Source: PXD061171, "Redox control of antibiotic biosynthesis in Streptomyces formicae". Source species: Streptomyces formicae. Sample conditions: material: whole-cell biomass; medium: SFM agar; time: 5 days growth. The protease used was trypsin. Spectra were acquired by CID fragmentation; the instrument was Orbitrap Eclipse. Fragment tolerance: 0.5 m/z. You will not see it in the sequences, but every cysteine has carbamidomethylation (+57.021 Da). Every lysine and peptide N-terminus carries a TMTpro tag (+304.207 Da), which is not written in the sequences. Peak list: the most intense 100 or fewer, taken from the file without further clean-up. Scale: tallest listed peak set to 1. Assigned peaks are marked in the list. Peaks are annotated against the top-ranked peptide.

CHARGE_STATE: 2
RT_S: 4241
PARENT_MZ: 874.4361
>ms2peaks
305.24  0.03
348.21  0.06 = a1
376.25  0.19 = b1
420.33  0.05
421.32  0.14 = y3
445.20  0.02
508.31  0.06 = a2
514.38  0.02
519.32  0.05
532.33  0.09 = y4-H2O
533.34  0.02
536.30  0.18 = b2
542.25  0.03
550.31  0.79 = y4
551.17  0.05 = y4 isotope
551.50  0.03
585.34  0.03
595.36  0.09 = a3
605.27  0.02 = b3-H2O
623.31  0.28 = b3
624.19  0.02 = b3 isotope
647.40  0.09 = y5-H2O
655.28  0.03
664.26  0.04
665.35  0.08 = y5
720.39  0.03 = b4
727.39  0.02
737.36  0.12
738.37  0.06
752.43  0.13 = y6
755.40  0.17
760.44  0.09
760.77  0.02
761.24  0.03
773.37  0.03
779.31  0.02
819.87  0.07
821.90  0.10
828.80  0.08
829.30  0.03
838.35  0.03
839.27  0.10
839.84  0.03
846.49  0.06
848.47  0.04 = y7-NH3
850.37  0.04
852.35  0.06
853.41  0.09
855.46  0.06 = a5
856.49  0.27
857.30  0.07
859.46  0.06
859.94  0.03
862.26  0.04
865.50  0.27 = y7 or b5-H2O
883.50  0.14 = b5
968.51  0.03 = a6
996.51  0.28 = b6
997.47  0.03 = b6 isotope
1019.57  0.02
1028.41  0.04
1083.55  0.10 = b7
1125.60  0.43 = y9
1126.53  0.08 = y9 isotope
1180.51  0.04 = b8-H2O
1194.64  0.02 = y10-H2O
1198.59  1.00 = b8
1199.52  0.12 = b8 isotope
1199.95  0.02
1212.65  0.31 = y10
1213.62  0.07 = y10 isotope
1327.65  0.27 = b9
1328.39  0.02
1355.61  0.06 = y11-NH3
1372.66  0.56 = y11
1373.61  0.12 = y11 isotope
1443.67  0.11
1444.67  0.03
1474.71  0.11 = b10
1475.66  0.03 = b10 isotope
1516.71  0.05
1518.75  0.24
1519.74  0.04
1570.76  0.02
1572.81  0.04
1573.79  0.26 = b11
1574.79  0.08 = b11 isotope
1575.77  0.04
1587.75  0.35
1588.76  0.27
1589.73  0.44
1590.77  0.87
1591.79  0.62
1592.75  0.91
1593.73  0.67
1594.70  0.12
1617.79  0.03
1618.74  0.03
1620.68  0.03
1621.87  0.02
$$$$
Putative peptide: ACSPYLSDEFVR (99%)
Modifications: only the fixed ones
Precursor mass error: +0.3 ppm
Bond coverage: 11 of 11
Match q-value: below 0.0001
Protein: Peptidase, M13 family (PepO) (KY5_7856, A0A291QN07)
Residues: 292-303
Species: Streptomyces formicae
Neutral mass: 1746.858 Da